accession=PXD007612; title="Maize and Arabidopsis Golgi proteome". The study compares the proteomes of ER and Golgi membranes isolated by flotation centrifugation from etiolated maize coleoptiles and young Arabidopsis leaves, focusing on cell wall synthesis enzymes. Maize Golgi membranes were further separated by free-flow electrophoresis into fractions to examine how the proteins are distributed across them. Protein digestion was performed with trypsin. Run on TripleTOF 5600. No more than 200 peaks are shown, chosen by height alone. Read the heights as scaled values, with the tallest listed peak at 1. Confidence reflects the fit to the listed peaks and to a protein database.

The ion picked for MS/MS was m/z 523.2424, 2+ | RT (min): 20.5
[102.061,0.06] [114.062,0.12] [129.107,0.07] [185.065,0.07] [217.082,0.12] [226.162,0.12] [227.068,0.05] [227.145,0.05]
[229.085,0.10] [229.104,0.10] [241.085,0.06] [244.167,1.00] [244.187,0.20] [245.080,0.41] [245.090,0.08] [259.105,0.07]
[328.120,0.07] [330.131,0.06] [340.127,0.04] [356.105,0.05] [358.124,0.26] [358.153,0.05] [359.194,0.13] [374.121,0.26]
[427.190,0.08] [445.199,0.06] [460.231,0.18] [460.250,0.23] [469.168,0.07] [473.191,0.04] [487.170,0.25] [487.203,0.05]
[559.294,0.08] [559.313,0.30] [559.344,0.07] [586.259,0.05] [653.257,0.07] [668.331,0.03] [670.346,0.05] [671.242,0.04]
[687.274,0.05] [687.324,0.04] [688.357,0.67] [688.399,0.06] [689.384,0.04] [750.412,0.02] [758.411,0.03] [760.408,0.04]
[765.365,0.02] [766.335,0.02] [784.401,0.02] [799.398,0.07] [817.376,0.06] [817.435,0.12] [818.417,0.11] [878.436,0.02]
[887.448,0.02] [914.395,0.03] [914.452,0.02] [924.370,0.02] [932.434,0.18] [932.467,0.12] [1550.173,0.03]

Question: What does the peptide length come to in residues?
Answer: Residue count: 9.

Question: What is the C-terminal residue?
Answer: K = lysine.

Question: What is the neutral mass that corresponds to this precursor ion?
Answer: The neutral mass is 1044.470 Da, from (m/z − 1.00728) × 2.

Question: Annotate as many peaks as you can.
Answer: y2 244.167, y3 359.194, y4 460.231, y5 559.313, y6 688.357, y7 817.376, y8 932.434, b2 229.085, b3 358.124, b4 487.170, b5 586.259, b6 687.274, y2-17 227.145, y6-18 670.346, y7-18 799.398, y8-18 914.395, b3-18 340.127, b4-18 469.168, a3 330.131, int TD 217.082, int DE-18 227.068, int DE 245.080, int DEE-18 356.105, int DEE 374.121, int EVTD 445.199, int DEEV 473.191

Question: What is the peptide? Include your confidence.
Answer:
* [+42.0106]-ADEEVTDPK | confident

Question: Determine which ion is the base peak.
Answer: At m/z 244.167 the ion is y2, which denotes the last 2 residues (PK), charge 1+.

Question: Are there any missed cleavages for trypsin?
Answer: No missed sites.